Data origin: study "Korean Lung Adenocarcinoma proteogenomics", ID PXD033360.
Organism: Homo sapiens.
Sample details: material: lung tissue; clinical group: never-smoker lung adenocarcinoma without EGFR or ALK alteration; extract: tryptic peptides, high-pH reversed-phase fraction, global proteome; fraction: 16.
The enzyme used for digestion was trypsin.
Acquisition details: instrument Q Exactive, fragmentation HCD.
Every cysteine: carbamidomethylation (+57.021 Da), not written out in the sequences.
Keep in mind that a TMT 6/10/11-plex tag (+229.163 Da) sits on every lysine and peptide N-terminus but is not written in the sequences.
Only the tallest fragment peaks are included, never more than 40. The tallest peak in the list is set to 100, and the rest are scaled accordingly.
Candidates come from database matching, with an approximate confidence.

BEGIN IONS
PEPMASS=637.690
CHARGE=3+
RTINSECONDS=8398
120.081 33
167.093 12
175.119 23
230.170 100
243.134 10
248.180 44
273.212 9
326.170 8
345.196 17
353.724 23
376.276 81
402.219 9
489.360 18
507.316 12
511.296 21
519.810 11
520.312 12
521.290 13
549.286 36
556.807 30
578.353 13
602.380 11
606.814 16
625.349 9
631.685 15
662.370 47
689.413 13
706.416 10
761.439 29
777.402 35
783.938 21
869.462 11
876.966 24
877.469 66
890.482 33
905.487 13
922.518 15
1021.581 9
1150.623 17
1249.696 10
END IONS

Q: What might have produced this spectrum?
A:
1) DGFLVEVSESSRK | 99%

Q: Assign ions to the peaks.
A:
| m/z | ion |
|---|---|
| 120.081 | Imm-F |
| 230.170 | intact tag |
| 345.196 | b1 |
| 353.724 | y4^2+ |
| 376.276 | y1 |
| 402.219 | b2 |
| 511.296 | y7^2+ |
| 521.290 | a3 |
| 549.286 | b3 |
| 602.380 | y3-NH3 |
| 625.349 | y9^2+ |
| 631.685 | precursor-H2O^3+ |
| 662.370 | b4 |
| 689.413 | y4-NH3 |
| 761.439 | b5 |
| 783.938 | y12^2+ |
| 890.482 | b6 |
| 905.487 | y6-NH3 |
| 922.518 | y6 |
| 1021.581 | y7 |
| 1150.623 | y8 |
| 1249.696 | y9 |

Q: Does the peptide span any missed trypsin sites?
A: 1: after R12.

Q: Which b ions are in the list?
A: b1, b2, b3, b4, b5 and b6.

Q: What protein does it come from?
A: Active breakpoint cluster region-related protein (ABR, Q12979), residues 305 to 317.